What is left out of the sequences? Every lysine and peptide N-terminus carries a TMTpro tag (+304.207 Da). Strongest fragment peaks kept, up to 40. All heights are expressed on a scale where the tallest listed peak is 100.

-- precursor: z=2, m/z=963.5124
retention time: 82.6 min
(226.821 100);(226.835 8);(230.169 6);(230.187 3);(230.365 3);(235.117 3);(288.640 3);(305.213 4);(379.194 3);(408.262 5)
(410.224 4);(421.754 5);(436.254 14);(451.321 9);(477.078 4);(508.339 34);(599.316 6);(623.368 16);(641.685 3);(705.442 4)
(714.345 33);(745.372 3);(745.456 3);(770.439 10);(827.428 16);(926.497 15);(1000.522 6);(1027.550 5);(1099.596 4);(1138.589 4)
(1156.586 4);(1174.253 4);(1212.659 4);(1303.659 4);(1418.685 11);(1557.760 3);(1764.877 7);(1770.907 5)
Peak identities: y_1 +K = 451.321 | y_2 +G = 508.339 | y_3 +N(deam) = 623.368 | y_4 +F = 770.439 | y_6 +TE = 1000.522 | y_7 +V = 1099.596 | y_8 +I = 1212.659 | b_1 +M = 436.254 | b_2 +Y = 599.316 | b_3 +D = 714.345 | b_4 +I = 827.428 | b_5 +V = 926.497 | b_6 +T = 1027.550 | b_7 +E = 1156.586 | b_8 +F = 1303.659 | b_9 +N(deam) = 1418.685 | b_7-18 = 1138.589 | a_1 = 408.262 | cleaved tag = 305.213
Shortlist:
1) MYDIVTEFN(deam)GK 99%
PTMs: deamidation on N9; Precursor error: +0.1 ppm; Matched intensity: 53%; Backbone bonds with an ion: 10 of 10; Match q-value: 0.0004; Taxon: Bdellovibrio bacteriovorus; Observed mass: 1925.010 Da; Stretches of unproven order: none

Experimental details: Proteins were cut into peptides with trypsin. Source instrument: Orbitrap Fusion Lumos.